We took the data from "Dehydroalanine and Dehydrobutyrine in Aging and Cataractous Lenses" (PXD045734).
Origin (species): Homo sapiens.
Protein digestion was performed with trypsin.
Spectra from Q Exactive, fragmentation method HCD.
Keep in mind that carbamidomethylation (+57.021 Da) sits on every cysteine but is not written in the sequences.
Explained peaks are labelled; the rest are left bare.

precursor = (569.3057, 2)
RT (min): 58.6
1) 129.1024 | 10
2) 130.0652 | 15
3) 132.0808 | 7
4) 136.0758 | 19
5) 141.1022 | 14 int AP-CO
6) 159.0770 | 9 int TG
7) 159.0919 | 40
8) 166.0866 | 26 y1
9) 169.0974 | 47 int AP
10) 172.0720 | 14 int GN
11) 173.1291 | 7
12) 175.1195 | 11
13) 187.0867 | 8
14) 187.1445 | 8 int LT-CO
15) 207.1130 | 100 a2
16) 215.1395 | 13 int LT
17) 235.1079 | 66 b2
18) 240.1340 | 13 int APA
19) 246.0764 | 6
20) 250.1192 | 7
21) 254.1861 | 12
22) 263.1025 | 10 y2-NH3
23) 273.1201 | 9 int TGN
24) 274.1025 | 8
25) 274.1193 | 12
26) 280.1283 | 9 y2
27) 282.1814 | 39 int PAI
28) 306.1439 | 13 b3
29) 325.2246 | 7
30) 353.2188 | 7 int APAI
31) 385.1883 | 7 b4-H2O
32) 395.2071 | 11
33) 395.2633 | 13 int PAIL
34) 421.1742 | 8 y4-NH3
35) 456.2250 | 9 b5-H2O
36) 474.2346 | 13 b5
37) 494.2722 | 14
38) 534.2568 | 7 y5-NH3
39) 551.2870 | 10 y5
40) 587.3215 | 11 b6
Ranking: {"SFAPAILTGNF": "confident, 99%"}
Error: +9.0 ppm; Intensity explained: 71%; Protein: Lens fiber major intrinsic protein (MIP, P30301); Location: 188-198; Taxon: Homo sapiens; Observed mass: 1136.597 Da; Termini: one end was not made by the enzyme; Residues the ladder does not order: S1-F2, P4-A5, L7-G9